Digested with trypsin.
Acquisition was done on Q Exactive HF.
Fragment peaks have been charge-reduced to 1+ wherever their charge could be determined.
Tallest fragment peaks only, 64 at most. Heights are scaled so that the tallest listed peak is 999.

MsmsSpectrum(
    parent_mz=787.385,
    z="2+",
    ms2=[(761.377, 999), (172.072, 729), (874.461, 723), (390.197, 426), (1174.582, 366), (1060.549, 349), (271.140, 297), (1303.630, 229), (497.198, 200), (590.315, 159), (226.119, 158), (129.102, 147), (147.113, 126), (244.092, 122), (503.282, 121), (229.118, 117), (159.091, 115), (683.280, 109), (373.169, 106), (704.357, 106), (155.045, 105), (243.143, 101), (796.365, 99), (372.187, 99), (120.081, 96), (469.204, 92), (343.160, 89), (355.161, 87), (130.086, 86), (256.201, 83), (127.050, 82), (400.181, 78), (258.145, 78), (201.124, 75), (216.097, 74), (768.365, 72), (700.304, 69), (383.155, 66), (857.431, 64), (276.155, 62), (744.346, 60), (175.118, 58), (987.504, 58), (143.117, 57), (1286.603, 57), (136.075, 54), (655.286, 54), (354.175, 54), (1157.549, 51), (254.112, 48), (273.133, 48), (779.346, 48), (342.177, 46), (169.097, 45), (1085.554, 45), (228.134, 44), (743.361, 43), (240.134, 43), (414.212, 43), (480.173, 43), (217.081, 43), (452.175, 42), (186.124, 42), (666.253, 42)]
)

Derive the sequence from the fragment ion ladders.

The uncharged mass of the precursor at m/z 787.385 (2+) is 1572.755 Da.

Reading the y ions from the C-terminus, with water plus a proton (19.018) as the start:
y1 147.113: +128.095 = K
y2 276.155: +129.042 = E
y3 390.197: +114.042 = N
y4 503.282: +113.085 = L/I
y5 590.315: +87.033 = S
y6 704.357: +114.042 = N
y7 761.377: +57.020 = G
y8 874.461: +113.084 = L/I
y9 1060.549: +186.088 = W
y10 1174.582: +114.033 = N
y11 1303.630: +129.048 = E
What remains between the final y ion and the whole peptide (MH+)? 270.13 = a gap, perhaps N + R

The b series goes from the N-terminus, and its starting value is a proton (1.007):
b2 172.072: +171.065 = a gap, perhaps G + N
b3 271.140: +99.068 = V
b4 400.181: +129.041 = E
b6 700.304: +300.123 = a gap, perhaps H + Y, or N + W

Reading, N- to C-terminus: <171.065>VENWLGNSLNEK (unresolved stretches are given as masses). Any L could be I.

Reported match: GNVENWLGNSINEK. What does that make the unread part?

Gap 171.065 -> GN (171.064)
Peptide mass: 1572.753 Da (calculated).

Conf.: almost certain, 99%
Interpreted peaks: 147.113 is y1; 276.155 is y2; 390.197 is y3; 503.282 is y4; 590.315 is y5; 704.357 is y6; 761.377 is y7; 874.461 is y8; 1060.549 is y9; 1174.582 is y10; 1303.630 is y11; 172.072 is b2; 271.140 is b3; 400.181 is b4; 700.304 is b6; 129.102 is y1-H2O; 130.086 is y1-NH3; 258.145 is y2-H2O; 372.187 is y3-H2O; 373.169 is y3-NH3; 743.361 is y7-H2O; 744.346 is y7-NH3; 857.431 is y8-NH3; 1157.549 is y10-NH3; 1286.603 is y11-NH3; 155.045 is b2-NH3; 254.112 is b3-NH3; 383.155 is b4-NH3; 497.198 is b5-NH3; 683.280 is b6-NH3; 796.365 is b7-NH3; 243.143 is a3; 201.124 is internal SI; 216.097 is internal EN-CO; 228.134 is internal IN; 229.118 is internal VE; 244.092 is internal EN; 343.160 is internal NVE; 414.212 is internal NWL; 159.091 is W immonium